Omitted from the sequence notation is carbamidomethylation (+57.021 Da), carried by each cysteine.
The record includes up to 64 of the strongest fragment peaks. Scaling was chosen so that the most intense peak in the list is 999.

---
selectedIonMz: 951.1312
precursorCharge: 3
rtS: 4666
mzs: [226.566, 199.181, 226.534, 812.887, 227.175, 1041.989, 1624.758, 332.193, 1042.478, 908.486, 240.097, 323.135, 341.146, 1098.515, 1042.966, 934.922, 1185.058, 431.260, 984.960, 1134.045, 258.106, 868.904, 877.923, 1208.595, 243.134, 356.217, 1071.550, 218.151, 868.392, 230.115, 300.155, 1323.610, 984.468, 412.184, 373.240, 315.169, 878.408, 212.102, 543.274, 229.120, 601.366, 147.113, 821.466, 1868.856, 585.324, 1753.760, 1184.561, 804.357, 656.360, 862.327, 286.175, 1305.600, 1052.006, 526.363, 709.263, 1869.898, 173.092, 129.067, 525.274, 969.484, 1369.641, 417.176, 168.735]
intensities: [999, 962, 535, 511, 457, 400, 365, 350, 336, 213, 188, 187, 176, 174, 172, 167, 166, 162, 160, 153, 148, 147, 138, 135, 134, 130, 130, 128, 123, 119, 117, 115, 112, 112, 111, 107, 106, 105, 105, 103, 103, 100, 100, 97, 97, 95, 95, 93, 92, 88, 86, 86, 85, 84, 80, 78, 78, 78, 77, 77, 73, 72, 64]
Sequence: LIEQTAIDVDEPGFDHYSGYGLVNAK, 0.99
Elemental formula: C128H191N31O43
Theoretical neutral mass: 2850.3712 Da
Error: +0.2 ppm
Share of listed intensity explained: 64%
Taxon: Fervidobacterium changbaicum
Order taken from the database: D10-E11, P12-F14, G19-Y20, G21-L22
Fragment ions: 147.113 -> y1, 218.151 -> y2, 332.193 -> y3, 431.260 -> y4, 601.366 -> y6, 821.466 -> y8, 908.486 -> y9, 1071.550 -> y10, 1208.595 -> y11, 1323.610 -> y12, 1624.758 -> y15, 812.887 -> y15++, 1868.856 -> y17, 934.922 -> y17++, 984.468 -> y18++, 1041.989 -> y19++, 1098.515 -> y20++, 1134.045 -> y21++, 1184.561 -> y22++, 1369.641 -> y25++, 227.175 -> b2, 356.217 -> b3, 585.324 -> b5, 656.360 -> b6, 315.169 -> y3-NH3, 1305.600 -> y12-H2O, 868.392 -> y16-H2O++, 868.904 -> y16-NH3++, 199.181 -> a2, 173.092 -> int. TA, 212.102 -> int. QT-H2O, 229.120 -> int. ID, 230.115 -> int. QT, 240.097 -> int. EQ-H2O, 243.134 -> int. IE, 258.106 -> int. EQ, 286.175 -> int. TAI, 300.155 -> int. AID, 417.176 -> int. PGFD, 1185.058 -> y22++ iso1

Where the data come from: Sample species: Fervidobacterium changbaicum. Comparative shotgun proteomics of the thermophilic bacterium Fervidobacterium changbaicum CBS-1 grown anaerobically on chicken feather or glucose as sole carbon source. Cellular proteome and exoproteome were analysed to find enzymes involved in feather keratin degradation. Recorded for this sample: strain: CBS-1; genome: CP026721. Cleaved with trypsin. Mass spectrometer used: Orbitrap Exploris 480.